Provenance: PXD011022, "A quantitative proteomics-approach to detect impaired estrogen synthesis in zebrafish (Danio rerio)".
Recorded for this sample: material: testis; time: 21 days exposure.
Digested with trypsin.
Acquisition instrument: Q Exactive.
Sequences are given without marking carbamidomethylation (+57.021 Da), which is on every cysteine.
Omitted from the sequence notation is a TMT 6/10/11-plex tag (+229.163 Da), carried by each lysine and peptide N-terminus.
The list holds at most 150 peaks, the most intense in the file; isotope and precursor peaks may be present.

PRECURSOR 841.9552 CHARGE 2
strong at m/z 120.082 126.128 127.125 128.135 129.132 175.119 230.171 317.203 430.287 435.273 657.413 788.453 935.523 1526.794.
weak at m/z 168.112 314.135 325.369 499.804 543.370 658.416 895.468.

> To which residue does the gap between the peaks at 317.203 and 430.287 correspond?
The gap equals 113.084 and corresponds to leucine or isoleucine (L/I), which has a residue mass of 113.084.

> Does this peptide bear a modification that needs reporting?
No modification to report.

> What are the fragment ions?
128.135 is reporter ion, 126.128 is reporter ion, 127.125 is reporter ion, 657.413 is b4, 129.132 is reporter ion, 230.171 is tag ion, 788.453 is b5, 317.203 is b1, 435.273 is y3, 120.082 is imm F, 935.523 is b6, 430.287 is b2, 175.119 is y1, 543.370 is b3, 314.135 is internal PTD, 895.468 is y7, 658.416 is b4 M+1

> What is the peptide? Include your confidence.
SLLNMFPTDFLR [0.99]

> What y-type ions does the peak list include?
y1, y3 and y7.